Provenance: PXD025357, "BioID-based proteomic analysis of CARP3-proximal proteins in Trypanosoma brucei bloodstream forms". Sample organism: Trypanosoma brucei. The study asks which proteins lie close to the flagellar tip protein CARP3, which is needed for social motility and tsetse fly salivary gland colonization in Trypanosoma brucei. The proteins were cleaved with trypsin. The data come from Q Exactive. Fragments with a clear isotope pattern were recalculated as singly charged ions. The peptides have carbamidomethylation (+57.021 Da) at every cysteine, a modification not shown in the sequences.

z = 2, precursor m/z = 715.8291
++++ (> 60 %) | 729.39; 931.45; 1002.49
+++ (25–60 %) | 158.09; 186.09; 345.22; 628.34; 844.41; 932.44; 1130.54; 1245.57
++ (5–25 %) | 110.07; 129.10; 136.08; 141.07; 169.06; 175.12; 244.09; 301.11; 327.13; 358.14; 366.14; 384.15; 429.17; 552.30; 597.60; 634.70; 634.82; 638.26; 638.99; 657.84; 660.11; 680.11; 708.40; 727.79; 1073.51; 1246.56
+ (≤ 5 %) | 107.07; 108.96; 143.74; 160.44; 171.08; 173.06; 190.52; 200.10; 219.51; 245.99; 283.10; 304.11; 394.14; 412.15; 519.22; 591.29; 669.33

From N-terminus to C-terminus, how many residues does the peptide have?
A total of 15 residues.

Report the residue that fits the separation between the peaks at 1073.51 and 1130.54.
The two peaks differ by 57.03; this matches glycine (G), residue mass 57.02.

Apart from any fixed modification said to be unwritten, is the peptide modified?
Negative.

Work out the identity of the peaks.
| m/z | ion |
|---|---|
| 175.12 | y1 |
| 345.22 | y3 |
| 628.34 | y6 |
| 729.39 | y7 |
| 844.41 | y8 |
| 931.45 | y9 |
| 1002.49 | y10 |
| 1073.51 | y11 |
| 1130.54 | y12 |
| 1245.57 | y13 |
| 186.09 | b2 |
| 301.11 | b3 |
| 358.14 | b4 |
| 429.17 | b5 |
| 169.06 | b2-NH3 |
| 283.10 | b3-H2O |
| 412.15 | b5-NH3 |
| 158.09 | a2 |
| 173.06 | internal DG |
| 200.10 | internal GAA |
| 244.09 | internal ADG |
| 304.11 | internal SDT |

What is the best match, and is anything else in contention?
NADGAASDTPADAVR (confident)

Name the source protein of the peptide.
UDP-N-acetylglucosamine diphosphorylase (Tb11.02.0120, Q386Q8), residues 435 to 449.

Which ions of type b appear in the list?
b2, b3, b4 and b5.

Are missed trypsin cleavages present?
It has none.